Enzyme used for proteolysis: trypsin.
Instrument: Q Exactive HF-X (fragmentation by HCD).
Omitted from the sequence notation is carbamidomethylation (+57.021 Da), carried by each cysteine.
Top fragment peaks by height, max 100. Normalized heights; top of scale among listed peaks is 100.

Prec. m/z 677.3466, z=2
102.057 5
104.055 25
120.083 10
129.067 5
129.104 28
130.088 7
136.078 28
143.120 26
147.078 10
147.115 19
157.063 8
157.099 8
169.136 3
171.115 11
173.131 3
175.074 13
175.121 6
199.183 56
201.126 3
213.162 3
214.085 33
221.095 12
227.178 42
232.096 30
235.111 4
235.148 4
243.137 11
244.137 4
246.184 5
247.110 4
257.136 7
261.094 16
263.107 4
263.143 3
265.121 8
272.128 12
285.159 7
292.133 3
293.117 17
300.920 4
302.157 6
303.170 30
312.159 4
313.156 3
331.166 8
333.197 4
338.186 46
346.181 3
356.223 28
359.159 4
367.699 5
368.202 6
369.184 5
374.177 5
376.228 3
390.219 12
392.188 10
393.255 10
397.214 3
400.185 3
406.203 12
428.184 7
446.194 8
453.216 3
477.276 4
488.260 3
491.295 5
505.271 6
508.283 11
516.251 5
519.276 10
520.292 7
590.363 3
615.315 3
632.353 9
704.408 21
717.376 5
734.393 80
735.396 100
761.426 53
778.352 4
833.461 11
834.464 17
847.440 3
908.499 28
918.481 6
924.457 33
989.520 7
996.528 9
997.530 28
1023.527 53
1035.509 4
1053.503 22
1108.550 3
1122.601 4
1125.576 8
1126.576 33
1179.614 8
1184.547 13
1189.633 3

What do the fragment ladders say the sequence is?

The precursor ion (m/z 677.3466, charge 2+) has a neutral mass of 1352.679 Da.

In the y series, reading runs from the C-terminus and begins at water plus a proton (19.018):
y1 147.115: +128.097 = K
y2 246.184: +99.069 = V
y3 393.255: +147.071 = F
y4 508.283: +115.028 = D
y6 704.408: +196.125 = a gap that fits P + V (order open)
y7 761.426: +57.018 = G
y8 908.499: +147.073 = F
y9 1023.527: +115.028 = D
y10 1122.601: +99.074 = V
y11 1179.614: +57.013 = G
MH+ exceeds the last y ion by 174.07, corresponding to perhaps S + S

b series from the N-terminal end, starting value H+ (1.007):
b2 175.074: +174.067 = perhaps S + S
b3 232.096: +57.022 = G
b4 331.166: +99.070 = V
b5 446.194: +115.028 = D

Result: {174.067}GVDFG{196.125}DFVK, incomplete where a mass is shown.

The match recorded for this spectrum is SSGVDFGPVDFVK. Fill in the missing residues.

174.067: SS, 174.064 by calculation
196.125: PV, 196.121 by calculation
Its calculated mass is 1352.661 Da, and the precursor gives 1352.679.

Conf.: 0.99
Fragment assignments: {"120.083": "Imm-F", "129.104": "y1-H2O+", "130.088": "y1-NH3+", "147.078": "a2+", "147.115": "y1+", "157.063": "b2-H2O+", "175.074": "b2+", "214.085": "b3-H2O+", "232.096": "b3+", "246.184": "y2+", "272.128": "internal GVD", "303.170": "a4+", "312.159": "internal PVD", "313.156": "b4-H2O+", "331.166": "b4+", "359.159": "internal SGVD", "369.184": "internal GPVD", "376.228": "y3-NH3+", "393.255": "y3+", "428.184": "b5-H2O+", "446.194": "b5+", "508.283": "y4+", "704.408": "y6+", "761.426": "y7+", "908.499": "y8+", "1023.527": "y9+", "1122.601": "y10+", "1179.614": "y11+"}
Further peaks fit a co-eluting peptide: LLEYVPLADYR, 2+, precursor 676.38. Ions: y1+ 175.121, b2+ 227.178, y2+ 338.186, b3+ 356.223, y3+ 453.216, y6+ 734.393, y7+ 833.461, y8+ 996.528, y9+ 1125.576